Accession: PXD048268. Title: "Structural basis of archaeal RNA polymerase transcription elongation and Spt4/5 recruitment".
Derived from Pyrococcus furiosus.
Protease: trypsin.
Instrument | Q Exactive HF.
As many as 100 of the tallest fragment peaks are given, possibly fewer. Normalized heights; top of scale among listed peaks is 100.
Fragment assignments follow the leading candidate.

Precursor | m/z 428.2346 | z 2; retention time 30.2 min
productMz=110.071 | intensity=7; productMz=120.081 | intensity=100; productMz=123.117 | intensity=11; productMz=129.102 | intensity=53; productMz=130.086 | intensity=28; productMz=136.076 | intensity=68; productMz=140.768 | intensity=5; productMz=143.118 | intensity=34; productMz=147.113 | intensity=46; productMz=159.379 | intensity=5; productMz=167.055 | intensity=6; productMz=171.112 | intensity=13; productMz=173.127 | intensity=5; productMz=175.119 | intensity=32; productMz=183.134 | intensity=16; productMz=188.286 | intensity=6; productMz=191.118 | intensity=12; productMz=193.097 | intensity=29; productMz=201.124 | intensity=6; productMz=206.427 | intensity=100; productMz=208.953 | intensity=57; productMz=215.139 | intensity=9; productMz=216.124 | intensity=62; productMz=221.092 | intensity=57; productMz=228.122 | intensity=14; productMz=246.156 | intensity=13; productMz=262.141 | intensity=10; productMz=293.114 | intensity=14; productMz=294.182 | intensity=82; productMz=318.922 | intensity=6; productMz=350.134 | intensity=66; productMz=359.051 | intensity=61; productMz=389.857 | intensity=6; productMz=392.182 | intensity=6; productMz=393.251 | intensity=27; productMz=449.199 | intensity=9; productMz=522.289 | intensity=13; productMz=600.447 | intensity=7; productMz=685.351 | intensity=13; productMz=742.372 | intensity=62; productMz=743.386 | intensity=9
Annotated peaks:
* 147.113 = y1+ +K
* 294.182 = y2+ +F
* 393.251 = y3+ +V
* 522.289 = y4+ +E
* 685.351 = y5+ +Y
* 742.372 = y6+ +G
* 171.112 = b2+ +LG
* 129.102 = y1-H2O+
* 130.086 = y1-NH3+
* 143.118 = a2+
* 193.097 = internal GY-CO
* 221.092 = internal GY
* 293.114 = internal YE
* 350.134 = internal GYE
* 392.182 = internal YEV
* 449.199 = internal GYEV
* 120.081 = imm. F
* 136.076 = imm. Y
Hits:
- LGYEVFK [0.99]
Explained intensity: 61%
Bond coverage: 6 of 6
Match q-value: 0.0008
From protein: Acetate--CoA ligase [ADP-forming] II subunit alpha (acdAII, Q8U3D6)
Precursor neutral mass: 854.455 Da
Stretches of unproven order: none